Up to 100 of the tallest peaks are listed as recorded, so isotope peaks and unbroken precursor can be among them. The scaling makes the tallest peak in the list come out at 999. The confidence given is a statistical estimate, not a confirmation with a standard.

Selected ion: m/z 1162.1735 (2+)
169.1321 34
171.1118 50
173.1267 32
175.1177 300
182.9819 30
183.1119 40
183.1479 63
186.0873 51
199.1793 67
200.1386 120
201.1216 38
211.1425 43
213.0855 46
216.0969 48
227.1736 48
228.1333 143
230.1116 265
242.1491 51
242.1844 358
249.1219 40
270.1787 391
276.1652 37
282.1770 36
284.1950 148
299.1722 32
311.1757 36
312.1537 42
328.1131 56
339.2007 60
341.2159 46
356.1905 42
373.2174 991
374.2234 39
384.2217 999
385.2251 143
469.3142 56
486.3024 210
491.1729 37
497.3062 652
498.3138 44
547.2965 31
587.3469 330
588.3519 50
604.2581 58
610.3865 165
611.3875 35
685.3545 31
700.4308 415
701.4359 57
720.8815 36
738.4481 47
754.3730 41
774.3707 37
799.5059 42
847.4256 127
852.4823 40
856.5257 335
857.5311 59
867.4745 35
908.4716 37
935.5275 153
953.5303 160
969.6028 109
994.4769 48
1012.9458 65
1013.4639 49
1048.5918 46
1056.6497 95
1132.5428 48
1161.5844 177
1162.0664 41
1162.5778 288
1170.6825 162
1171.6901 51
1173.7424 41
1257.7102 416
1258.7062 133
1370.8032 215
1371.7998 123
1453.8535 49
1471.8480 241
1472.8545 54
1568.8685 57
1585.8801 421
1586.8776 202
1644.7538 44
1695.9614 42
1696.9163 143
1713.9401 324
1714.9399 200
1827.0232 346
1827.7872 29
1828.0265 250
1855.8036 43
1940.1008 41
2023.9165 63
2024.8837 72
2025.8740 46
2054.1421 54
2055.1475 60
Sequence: [+57.0215]-IVNILQNTLSNSIGVITLPTR [0.90]
Formula: C102H179N29O32
Error: +2.3 ppm
Source protein: Small ribosomal subunit protein uS10c (rps10, A0T0K7)
Protein positions: 28-48
Organism: Phaeodactylum tricornutum
Observed mass: 2322.332 Da
Residues the ladder does not order: N11-S12
What each peak is: 171.11 = b1 | 173.13 = internal LS-CO | 175.12 = y1 | 183.11 = internal LS-H2O | 183.15 = internal LP-CO | 199.18 = internal IL-CO | 200.14 = internal NI-CO | 201.12 = internal LS | 211.14 = internal LP | 216.10 = internal NT | 227.17 = internal IL | 228.13 = internal NI | 242.15 = internal LQ | 242.18 = a2 | 270.18 = b2 | 276.17 = y2 | 341.22 = internal NIL | 356.19 = y3-NH3 | 373.22 = y3 | 374.22 = y3 13C | 384.22 = b3 | 385.23 = b3 13C | 469.31 = a4 | 486.30 = y4 | 497.31 = b4 | 498.31 = b4 13C | 587.35 = y5 | 588.35 = y5 13C | 610.39 = b5 | 611.39 = b5 13C | 700.43 = y6 | 701.44 = y6 13C | 738.45 = b6 | 799.51 = y7 | 852.48 = b7 | 856.53 = y8 | 857.53 = y8 13C | 935.53 = b8-H2O | 953.53 = b8 | 969.60 = y9 | 1170.68 = y11 | 1171.69 = y11 13C | 1257.71 = y12 | 1258.71 = y12 13C | 1370.80 = y13 | 1371.80 = y13 13C | 1471.85 = y14 | 1472.85 = y14 13C | 1568.87 = y15-NH3 | 1585.88 = y15 | 1586.88 = y15 13C | 1696.92 = y16-NH3 | 1713.94 = y16 | 1714.94 = y16 13C | 1827.02 = y17 | 1828.03 = y17 13C | 1940.10 = y18 | 2054.14 = y19 | 2055.15 = y19 13C

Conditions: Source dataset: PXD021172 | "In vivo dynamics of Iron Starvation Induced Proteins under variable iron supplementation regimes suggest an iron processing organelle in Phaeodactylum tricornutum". Organism(s): Phaeodactylum tricornutum. Sample conditions: material: cells. The digesting enzyme was trypsin. What were the spectra measured on? Q Exactive Plus.